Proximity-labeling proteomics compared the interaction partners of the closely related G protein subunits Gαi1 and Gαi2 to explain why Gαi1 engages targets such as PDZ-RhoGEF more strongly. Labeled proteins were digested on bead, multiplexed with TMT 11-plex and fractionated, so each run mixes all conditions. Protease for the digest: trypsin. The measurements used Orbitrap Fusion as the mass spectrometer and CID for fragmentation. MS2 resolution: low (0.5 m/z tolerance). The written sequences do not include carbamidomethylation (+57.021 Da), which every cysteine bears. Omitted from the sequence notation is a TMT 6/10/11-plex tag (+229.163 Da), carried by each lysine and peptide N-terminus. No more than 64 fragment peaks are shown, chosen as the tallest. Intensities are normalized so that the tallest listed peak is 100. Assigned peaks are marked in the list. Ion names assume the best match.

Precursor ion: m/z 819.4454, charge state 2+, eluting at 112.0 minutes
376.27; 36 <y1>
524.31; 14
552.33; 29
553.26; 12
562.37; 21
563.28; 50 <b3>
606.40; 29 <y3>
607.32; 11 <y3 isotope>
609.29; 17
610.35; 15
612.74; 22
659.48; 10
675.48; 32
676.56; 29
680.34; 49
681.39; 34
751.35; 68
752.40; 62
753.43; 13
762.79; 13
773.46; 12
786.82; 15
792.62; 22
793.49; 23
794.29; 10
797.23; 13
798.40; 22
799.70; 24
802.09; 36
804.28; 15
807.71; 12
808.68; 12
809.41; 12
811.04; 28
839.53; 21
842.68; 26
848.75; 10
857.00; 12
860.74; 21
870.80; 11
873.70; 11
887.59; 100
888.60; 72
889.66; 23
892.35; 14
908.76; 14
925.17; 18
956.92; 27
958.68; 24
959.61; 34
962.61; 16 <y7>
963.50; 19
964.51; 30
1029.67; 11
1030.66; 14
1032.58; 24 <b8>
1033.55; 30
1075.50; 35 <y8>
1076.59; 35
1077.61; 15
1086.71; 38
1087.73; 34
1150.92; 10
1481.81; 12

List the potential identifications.
SMDLGIADETK
Confidence: highly likely, 95%